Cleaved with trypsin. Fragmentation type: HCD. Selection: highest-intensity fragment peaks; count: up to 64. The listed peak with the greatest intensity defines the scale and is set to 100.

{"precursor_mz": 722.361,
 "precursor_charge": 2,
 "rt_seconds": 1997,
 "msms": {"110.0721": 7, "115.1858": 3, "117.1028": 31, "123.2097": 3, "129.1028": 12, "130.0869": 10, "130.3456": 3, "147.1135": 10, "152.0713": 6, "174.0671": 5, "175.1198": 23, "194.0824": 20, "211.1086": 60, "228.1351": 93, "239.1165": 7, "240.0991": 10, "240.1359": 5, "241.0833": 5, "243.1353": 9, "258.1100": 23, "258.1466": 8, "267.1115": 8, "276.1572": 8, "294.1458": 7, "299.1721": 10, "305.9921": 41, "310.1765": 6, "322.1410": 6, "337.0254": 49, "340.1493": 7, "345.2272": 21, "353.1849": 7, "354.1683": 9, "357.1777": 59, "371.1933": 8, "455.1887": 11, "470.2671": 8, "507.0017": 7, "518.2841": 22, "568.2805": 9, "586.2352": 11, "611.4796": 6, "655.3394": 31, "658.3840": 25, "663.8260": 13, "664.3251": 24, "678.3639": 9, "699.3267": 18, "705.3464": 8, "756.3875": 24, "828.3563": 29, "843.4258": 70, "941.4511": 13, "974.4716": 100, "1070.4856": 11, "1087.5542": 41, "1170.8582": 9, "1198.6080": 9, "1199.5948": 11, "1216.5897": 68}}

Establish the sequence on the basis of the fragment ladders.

In neutral form, the 2+ precursor at m/z 722.361 has a mass of 1442.707 Da.

For the y series, read from the C-terminus and start from water plus a proton (19.018):
y1 147.1135: +128.0957 = K
y2 276.1572: +129.0437 = E
y4 518.2841: +242.1269 = a gap that could be E + L/I, or K + N
y5 655.3394: +137.0553 = H
y6 756.3875: +101.0481 = T
y7 843.4258: +87.0383 = S
y8 974.4716: +131.0458 = M
y9 1087.5542: +113.0826 = L/I
y10 1216.5897: +129.0355 = E
Last y -> MH+ (whole peptide): 227.13 = a gap that could be A + R, or L/I + N, or Q + V

b series, reading in from the N-terminus, initial value a proton (1.007):
b2 228.1351: +227.1278 = a gap that could be A + R, or L/I + N, or Q + V
b3 357.1777: +129.0426 = E
b4 470.2671: +113.0894 = L/I

Reading, N- to C-terminus: (227.1278 Da)ELMSTH(242.1269 Da)EK (unresolved stretches are given as masses). Mass does not tell L from I, so L stands for either.

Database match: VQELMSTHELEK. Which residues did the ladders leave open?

- VQ: calculated 227.127, observed 227.1278
- EL: calculated 242.127, observed 242.1269
The peptide's calculated mass is 1442.708 Da.

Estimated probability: 99%
Fragment assignments: 110.0721 is immonium H, 129.1028 is y1-H2O+, 130.0869 is y1-NH3+, 147.1135 is y1+, 211.1086 is b2-NH3+, 228.1351 is b2+, 239.1165 is int(TH), 240.0991 is int(QE-H2O), 243.1353 is int(EL), 258.1100 is int(QE), 258.1466 is y2-H2O+, 267.1115 is int(HE), 276.1572 is y2+, 340.1493 is b3-NH3+, 353.1849 is int(QEL-H2O), 357.1777 is b3+, 371.1933 is int(QEL), 455.1887 is int(STHE), 470.2671 is b4+, 518.2841 is y4+, 655.3394 is y5+, 663.8260 is y11-H2O++, 664.3251 is y11-NH3++, 756.3875 is y6+, 843.4258 is y7+, 974.4716 is y8+, 1087.5542 is y9+, 1216.5897 is y10+